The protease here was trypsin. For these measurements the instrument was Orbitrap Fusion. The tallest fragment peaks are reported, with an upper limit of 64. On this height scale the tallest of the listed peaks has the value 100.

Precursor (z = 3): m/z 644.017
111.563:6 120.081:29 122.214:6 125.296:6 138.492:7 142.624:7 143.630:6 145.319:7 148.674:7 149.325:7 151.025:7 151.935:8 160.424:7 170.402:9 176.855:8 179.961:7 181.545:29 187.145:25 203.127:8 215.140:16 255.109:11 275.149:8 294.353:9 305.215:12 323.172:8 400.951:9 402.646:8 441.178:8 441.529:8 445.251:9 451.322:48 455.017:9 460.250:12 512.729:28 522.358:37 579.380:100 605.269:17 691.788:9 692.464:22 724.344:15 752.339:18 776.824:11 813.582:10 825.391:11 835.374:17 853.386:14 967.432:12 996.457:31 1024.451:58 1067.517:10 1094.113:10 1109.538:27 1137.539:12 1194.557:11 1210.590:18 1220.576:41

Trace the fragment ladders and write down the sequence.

The precursor appears at m/z 644.017 with charge 3+; its neutral mass is 1929.029 Da.

From a start of water plus a proton (19.018), the y ions read from the C-terminal end:
y1 451.322: +432.304 = K(+304.21)
y2 522.358: +71.036 = A
y3 579.380: +57.022 = G
y4 692.464: +113.084 = L/I
The gap from the last y ion to the whole peptide (MH+) is 1237.57, which corresponds to a stretch that the mass alone does not identify

From the N-terminus, the b series, with one proton (1.007) as its origin:
b 605.269: +604.262 = a stretch that the mass alone does not identify
b 752.339: +147.070 = F
b 853.386: +101.047 = T
b 967.432: +114.046 = N
b 1024.451: +57.019 = G
b 1137.539: +113.088 = L/I

From b 1137.539, y 692.464 and the neutral mass: 101.04 = T

Combined: (604.262 Da)FTNGLTLGAK(+304.21). These steps give only the mass of each gap. Any L could be I.

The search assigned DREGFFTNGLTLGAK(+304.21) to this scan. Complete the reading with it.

604.262 = DREGF (calculated 604.261)
The whole peptide comes to 1929.028 Da, against 1929.029 measured.

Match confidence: secure
Peak labels: 579.380: y3, 1024.451: b9, 451.322: y1, 1220.576: b11-H2O, 522.358: y2, 996.457: a9, 120.081: Imm-F, 512.729: b9 2+, 1109.538: a10, 187.145: int(LT-CO), 692.464: y4, 752.339: b6, 605.269: b5, 835.374: b7-H2O, 215.140: int(LT), 724.344: a6, 853.386: b7, 1137.539: b10, 305.215: whole tag, 967.432: b8, 825.391: a7, 255.109: b2-NH3, 441.178: b4-NH3